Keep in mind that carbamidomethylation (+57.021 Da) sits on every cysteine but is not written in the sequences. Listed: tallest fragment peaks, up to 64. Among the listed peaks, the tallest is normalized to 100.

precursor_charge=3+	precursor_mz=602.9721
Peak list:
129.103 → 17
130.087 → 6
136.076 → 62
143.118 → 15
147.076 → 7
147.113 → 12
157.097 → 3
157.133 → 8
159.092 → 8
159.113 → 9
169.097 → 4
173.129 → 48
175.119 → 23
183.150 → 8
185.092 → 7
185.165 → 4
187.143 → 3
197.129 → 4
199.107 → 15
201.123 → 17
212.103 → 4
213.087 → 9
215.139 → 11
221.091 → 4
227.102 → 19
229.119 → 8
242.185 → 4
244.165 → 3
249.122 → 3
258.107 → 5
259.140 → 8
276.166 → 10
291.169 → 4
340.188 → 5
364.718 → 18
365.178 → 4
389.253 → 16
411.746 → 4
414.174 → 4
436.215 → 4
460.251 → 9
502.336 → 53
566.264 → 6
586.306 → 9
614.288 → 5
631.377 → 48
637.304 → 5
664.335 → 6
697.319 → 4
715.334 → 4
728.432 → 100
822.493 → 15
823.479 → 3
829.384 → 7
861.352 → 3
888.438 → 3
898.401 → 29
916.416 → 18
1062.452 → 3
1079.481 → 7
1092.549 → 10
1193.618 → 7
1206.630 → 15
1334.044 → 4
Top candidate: SLFEHTGGSYPELITR (confidence 99%)
Calculated monoisotopic mass: 1805.8948 Da; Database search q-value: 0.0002; Stretches of unproven order: S1-L2, F3-H5
Peak annotations:
  175.119 y1
  276.166 y2
  389.253 y3
  502.336 y4
  631.377 y5
  728.432 y6
  364.718 y6++
  1193.618 y11
  201.123 b2
  614.288 b5
  715.334 b6
  829.384 b8
  916.416 b9
  1079.481 b10
  259.140 y2-NH3
  898.401 b9-H2O
  173.129 a2
  187.143 internal-IT-CO
  197.129 internal-IT-H2O
  199.107 internal-PE-CO
  215.139 internal-IT
  227.102 internal-PE
  340.188 internal-PEL
  414.174 internal-FEH
  136.076 immonium Y

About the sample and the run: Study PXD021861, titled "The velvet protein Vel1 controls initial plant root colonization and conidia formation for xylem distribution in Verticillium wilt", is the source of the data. Derived from Verticillium dahliae JR2. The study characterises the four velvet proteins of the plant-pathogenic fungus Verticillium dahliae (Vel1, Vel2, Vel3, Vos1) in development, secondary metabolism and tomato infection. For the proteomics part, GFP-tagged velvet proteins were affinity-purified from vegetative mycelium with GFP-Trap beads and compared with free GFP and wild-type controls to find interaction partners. Sample conditions: strain: JR2; material: mycelium; medium: potato dextrose medium; time: 72 h growth; extract: GFP-Trap affinity pull-down. Cleaved with trypsin. Spectrometer: Q Exactive HF. Fragment m/z values are singly charged equivalents where a charge could be assigned, and as recorded otherwise.